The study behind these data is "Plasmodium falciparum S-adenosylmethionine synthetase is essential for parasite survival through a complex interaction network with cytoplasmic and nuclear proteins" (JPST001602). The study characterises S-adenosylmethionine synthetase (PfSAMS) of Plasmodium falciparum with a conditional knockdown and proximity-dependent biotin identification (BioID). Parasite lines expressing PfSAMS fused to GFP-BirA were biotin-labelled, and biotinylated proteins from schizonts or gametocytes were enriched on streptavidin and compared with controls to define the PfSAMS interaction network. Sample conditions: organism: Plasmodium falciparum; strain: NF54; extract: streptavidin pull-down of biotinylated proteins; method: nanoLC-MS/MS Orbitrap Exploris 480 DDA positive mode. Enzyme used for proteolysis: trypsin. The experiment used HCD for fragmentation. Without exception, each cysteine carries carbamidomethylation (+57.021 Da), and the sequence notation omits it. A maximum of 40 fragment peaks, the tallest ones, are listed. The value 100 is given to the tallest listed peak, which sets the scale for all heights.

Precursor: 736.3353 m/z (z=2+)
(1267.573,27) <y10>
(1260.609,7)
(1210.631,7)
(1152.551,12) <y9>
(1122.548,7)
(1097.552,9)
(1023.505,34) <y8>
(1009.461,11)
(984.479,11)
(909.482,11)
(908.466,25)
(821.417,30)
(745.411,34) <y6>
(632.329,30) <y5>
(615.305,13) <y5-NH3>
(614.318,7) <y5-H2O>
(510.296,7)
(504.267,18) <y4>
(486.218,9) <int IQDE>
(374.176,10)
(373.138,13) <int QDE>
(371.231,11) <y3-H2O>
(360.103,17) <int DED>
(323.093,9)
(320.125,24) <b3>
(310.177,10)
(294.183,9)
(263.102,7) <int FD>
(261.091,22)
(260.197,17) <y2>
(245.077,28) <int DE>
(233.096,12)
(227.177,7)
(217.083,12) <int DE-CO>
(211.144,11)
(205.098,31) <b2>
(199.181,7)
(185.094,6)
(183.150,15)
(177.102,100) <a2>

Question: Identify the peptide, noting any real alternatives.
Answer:
1. GFDEDYIQDEIK [very high, 99%]

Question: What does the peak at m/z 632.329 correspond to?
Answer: The peak at m/z 632.329 comes from y5, that is, the last 5 residues (QDEIK), charge 1+.